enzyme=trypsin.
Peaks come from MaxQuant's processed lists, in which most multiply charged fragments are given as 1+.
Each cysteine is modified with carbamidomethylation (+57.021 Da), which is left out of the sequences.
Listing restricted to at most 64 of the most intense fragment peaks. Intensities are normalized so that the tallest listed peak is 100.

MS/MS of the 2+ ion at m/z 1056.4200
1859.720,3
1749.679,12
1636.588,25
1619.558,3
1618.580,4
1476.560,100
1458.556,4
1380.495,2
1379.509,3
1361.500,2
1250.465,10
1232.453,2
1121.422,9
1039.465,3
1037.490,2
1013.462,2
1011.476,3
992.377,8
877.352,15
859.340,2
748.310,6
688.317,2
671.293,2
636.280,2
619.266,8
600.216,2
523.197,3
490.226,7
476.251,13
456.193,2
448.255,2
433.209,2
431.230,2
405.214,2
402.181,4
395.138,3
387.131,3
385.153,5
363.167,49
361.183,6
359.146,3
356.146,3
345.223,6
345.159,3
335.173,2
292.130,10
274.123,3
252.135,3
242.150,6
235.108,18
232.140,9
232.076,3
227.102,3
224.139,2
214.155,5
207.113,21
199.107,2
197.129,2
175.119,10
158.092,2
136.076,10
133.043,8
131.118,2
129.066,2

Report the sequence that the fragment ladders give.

For the precursor at m/z 1056.4200 in charge state 2+, the neutral mass is 2110.825 Da.

y-ion ladder, read starting at the C-terminus, from H2O plus a proton (19.018):
y1 175.119: +156.101 = R
y2 232.140: +57.021 = G
y3 361.183: +129.043 = E
y4 490.226: +129.043 = E
y5 619.266: +129.040 = E
y6 748.310: +129.044 = E
y7 877.352: +129.042 = E
y8 992.377: +115.025 = D
y9 1121.422: +129.045 = E
y10 1250.465: +129.043 = E
y11 1379.509: +129.044 = E
y12 1476.560: +97.051 = P
y13 1636.588: +160.028 = C(+57.02)
y14 1749.679: +113.091 = L/I
From the final y ion to the full peptide (MH+): 362.15 = an unread stretch

With a proton (1.007) as the starting point, the b ladder from the N-terminus reads:
b2 235.108: +234.101 = a gap, perhaps A + Y, or F + S, or H + P
b3 363.167: +128.059 = Q
b4 476.251: +113.084 = L/I
b5 636.280: +160.029 = C(+57.02)

These singly charged ions give only part of the sequence: {234.101}QLCPEEEDEEEEEGR. L is written for L/I.

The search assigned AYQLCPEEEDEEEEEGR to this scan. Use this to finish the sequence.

Gap 234.101 -> AY (234.100)
The whole peptide comes to 2110.827 Da, against 2110.825 measured.

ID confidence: 0.99
Fragment annotation: 175.12 -> y1, 232.14 -> y2, 361.18 -> y3, 490.23 -> y4, 619.27 -> y5, 748.31 -> y6, 877.35 -> y7, 992.38 -> y8, 1121.42 -> y9, 1250.47 -> y10, 1379.51 -> y11, 1476.56 -> y12, 1636.59 -> y13, 1749.68 -> y14, 235.11 -> b2, 363.17 -> b3, 476.25 -> b4, 636.28 -> b5, 158.09 -> y1-NH3, 859.34 -> y7-H2O, 1232.45 -> y10-H2O, 1361.50 -> y11-H2O, 1458.56 -> y12-H2O, 1618.58 -> y13-H2O, 1619.56 -> y13-NH3, 1859.72 -> y15-H2O, 345.16 -> b3-H2O, 207.11 -> a2, 335.17 -> a3, 448.26 -> a4, 199.11 -> int(PE-CO), 214.16 -> int(QL-CO), 227.10 -> int(PE), 242.15 -> int(QL), 274.12 -> int(LC), 292.13 -> int(YQ), 356.15 -> int(PEE), 387.13 -> int(CPE), 402.18 -> int(QLC), 405.21 -> int(YQL), 600.22 -> int(PEEED), 133.04 -> imm. C(cam), 136.08 -> imm. Y, 1380.50 -> y11 iso1